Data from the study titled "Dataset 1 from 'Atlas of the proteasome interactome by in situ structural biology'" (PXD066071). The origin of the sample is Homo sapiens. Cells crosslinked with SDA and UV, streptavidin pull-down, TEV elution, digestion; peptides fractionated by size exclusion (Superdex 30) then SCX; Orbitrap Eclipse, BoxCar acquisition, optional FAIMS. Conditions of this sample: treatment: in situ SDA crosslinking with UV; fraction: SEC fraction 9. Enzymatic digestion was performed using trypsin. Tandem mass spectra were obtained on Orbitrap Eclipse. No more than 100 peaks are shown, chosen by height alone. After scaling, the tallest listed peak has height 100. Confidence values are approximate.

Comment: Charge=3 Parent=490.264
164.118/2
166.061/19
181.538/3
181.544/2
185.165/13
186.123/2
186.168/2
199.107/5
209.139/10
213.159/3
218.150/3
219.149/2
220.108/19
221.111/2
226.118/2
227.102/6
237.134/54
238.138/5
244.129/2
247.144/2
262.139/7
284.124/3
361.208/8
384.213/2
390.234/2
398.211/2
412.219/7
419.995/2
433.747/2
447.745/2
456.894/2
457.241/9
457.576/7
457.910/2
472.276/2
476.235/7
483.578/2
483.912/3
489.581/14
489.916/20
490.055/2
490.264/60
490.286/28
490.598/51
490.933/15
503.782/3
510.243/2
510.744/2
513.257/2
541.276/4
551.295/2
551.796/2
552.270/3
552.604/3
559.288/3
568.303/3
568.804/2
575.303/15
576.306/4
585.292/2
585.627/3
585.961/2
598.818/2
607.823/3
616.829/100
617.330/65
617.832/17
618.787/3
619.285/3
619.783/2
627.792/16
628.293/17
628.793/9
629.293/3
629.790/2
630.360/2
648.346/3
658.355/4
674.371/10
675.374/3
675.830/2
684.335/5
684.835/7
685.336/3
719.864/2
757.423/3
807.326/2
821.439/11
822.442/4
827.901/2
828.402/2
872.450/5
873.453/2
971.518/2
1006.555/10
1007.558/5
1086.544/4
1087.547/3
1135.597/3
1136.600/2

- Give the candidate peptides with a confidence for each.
  VHPEGKFVVDVDK, near certain, 99%

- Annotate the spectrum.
  186.123: GK internal
199.107: PE-CO internal
209.139: a2
219.149: FV-CO internal
227.102: PE internal
237.134: b2
238.138: b2 13C
244.129: y2-H2O
247.144: FV internal
262.139: y2
284.124: PEG internal
361.208: y3
398.211: b7++
412.219: PEGK internal
447.745: b8++
457.241: y12+++
457.576: y12+++ 13C
457.910: y12+++ 13C2
476.235: y4
490.264: p+++
490.598: p+++ 13C
490.933: p+++ 13C2
503.782: y9++
559.288: PEGKF internal
568.303: y10++
568.804: y10++ 13C
575.303: y5
576.306: y5 13C
607.823: y11-H2O++
616.829: y11++
617.330: y11++ 13C
617.832: y11++ 13C2
648.346: b6
658.355: PEGKFV internal
674.371: y6
675.374: y6 13C
821.439: y7
822.442: y7 13C
1006.555: y9
1007.558: y9 13C
1135.597: y10
1136.600: y10 13C